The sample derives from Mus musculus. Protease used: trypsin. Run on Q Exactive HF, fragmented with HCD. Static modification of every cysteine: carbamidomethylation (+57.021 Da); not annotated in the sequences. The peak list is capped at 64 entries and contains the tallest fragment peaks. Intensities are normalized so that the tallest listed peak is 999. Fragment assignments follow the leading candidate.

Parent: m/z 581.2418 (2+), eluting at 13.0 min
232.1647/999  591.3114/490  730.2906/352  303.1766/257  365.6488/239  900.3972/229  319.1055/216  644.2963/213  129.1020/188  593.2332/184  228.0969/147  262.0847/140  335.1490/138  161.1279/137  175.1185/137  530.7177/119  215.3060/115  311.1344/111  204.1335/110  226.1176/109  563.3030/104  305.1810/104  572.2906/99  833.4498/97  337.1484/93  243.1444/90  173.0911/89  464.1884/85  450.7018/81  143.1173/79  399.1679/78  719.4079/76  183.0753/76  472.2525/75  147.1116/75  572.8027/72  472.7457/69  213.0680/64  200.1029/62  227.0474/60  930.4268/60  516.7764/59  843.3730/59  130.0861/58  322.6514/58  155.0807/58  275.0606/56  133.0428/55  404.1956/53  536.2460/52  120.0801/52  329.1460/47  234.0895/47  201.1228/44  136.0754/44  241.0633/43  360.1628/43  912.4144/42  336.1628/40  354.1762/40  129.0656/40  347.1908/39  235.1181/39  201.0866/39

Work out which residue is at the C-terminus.
R = arginine.

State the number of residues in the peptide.
9 amino acid residues.

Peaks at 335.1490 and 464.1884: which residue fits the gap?
Gap: 129.0394 | Match: glutamate (E) | Residue mass: 129.0426

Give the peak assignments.
133.0428 [C(cam) immonium]; 175.1185 [y1]; 234.0895 [a2]; 262.0847 [b2]; 319.1055 [b3]; 335.1490 [y2]; 365.6488 [y5²⁺]; 450.7018 [y7²⁺]; 464.1884 [y3]; 530.7177 [y8²⁺]; 593.2332 [y4]; 730.2906 [y5]; 843.3730 [y6]; 900.3972 [y7]

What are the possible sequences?
* TCGIHEECR, firm

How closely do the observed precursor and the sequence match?
Calculation gives m/z 581.2424, hence an error of -1.1 ppm.

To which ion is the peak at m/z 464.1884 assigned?
The peak at m/z 464.1884 is assigned to y3, which represents the last 3 residues (ECR), charge 1+.